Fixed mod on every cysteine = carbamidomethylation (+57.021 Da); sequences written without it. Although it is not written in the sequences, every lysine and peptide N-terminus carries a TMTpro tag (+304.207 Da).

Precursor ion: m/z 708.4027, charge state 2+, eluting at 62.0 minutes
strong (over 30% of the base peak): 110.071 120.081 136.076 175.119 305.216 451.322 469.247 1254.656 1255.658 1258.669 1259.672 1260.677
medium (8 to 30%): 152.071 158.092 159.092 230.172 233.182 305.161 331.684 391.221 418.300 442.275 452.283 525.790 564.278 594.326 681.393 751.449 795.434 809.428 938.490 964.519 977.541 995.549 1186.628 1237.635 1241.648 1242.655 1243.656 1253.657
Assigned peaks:
- y(1) +R, 175.119
- y(8), 964.519
- b(1) +F, 452.283
- b(3) +TQ, 681.393
- b(4) +N, 795.434
- b(6) +LS, 995.549
- y(1)-NH3, 158.092
- y(2)-NH3, 305.161
- b(6)-H2O, 977.541
- immonium F, 120.081
- tag ion, 305.216
Best candidate: FTQNLSVFR (99%)
Molecular formula: C59[13C]7H103N15[15N]2O17
Theoretical neutral mass: 1414.7893 Da
Intensity explained: 22%
Bonds covered: 5 of 8
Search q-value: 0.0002
Observed mass: 1414.791 Da
Stretches of unproven order: T2-Q3, L5-S6, V7-F8

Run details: The sample derives from Homo sapiens. Sample conditions: material: cells. The sample was digested using trypsin. Ions fragmented via HCD.